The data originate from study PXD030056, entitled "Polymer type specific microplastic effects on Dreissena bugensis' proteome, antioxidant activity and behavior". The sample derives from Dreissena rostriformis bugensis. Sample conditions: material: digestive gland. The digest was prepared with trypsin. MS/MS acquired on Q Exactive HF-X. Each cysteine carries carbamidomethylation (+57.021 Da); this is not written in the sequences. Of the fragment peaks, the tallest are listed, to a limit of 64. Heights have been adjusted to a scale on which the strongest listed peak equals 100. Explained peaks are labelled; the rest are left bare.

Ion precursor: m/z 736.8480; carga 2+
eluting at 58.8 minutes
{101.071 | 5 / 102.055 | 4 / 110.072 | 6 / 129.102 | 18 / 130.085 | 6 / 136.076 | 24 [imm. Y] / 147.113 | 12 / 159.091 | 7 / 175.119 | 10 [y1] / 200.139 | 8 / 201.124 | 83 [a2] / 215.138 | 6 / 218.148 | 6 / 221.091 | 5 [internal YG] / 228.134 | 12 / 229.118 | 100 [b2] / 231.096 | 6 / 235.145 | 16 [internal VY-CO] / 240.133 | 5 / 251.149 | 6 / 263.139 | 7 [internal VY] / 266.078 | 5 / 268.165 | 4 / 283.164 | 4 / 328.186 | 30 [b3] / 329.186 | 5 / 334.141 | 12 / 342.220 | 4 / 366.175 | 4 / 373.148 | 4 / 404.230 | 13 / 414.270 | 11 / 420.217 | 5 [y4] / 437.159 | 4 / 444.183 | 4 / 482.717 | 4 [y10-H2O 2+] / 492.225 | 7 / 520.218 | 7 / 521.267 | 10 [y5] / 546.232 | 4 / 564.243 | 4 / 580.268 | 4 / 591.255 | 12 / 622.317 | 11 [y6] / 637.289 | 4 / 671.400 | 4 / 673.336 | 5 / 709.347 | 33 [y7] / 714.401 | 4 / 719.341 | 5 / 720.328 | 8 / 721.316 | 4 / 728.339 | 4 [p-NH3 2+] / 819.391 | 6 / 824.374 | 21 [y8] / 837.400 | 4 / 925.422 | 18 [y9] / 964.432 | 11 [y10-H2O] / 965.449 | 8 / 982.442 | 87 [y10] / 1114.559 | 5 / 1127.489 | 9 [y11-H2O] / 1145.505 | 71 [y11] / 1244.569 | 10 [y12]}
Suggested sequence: DIVYGTDSTTSSAR (prob. 0.99)
Elemental formula: C60H97N17O26
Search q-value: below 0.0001
Measured neutral mass: 1471.681 Da